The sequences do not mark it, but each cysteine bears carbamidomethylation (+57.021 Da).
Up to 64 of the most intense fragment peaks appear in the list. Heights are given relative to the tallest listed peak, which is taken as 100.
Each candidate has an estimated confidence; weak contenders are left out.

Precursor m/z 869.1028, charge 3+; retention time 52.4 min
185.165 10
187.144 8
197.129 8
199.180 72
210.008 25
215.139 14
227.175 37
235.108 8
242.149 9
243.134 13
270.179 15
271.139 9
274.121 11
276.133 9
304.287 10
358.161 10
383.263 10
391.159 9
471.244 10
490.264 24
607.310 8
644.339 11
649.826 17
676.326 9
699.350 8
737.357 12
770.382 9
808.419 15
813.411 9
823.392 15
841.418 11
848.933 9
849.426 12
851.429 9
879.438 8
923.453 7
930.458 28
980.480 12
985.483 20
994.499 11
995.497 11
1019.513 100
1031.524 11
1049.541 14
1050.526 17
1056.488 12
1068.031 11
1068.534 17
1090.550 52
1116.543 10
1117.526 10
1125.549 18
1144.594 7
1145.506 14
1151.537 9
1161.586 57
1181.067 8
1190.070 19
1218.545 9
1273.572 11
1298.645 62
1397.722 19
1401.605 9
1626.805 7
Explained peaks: 490.264 -> y4 | 676.326 -> y6 +AD | 823.392 -> y7 +F | 1019.513 -> y9 +PV | 1090.550 -> y10 +A | 1161.586 -> y11 +A | 1298.645 -> y12 +H | 649.826 -> y12²⁺ | 1397.722 -> y13 +V | 813.411 -> y15²⁺ +DL | 848.933 -> y16²⁺ +A | 930.458 -> y17²⁺ +Y | 994.499 -> y18²⁺ +Q | 1068.031 -> y19²⁺ +F | 1125.549 -> y20²⁺ +D | 1190.070 -> y21²⁺ +E | 227.175 -> b2 +LL | 471.244 -> b4 +ED | 980.480 -> b8 | 985.483 -> y18-H2O²⁺ | 1116.543 -> y20-H2O²⁺ | 1181.067 -> y21-H2O²⁺ | 199.180 -> a2 | 197.129 -> int(PV) | 215.139 -> int(LE-CO) | 235.108 -> int(YA) | 243.134 -> int(LE) | 276.133 -> int(FQ) | 358.161 -> int(LED) | 391.159 -> int(DFQ) | 1068.534 -> y19²⁺ iso1
Peptide call: LLEDFQYADLVHAAPVFADTVDR 0.99
Chemical formula: C119H177N29O37 | Calculated mass: 2604.2860 Da | Error: +0.2 ppm | Protein: Oxysterol-binding protein (TGGT1_264760, S7UGS9) | Organism: Toxoplasma gondii | Measured neutral mass: 2604.287 Da | Residues whose order the peaks leave open: D9-L10, P15-V16, A18-D19, T20-R23

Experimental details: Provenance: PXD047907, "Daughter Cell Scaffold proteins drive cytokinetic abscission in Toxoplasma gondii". This sample is of Toxoplasma gondii GT1 origin. Experimental condition: material: tachyzoites. Protein cleavage by trypsin. Instrument = Q Exactive.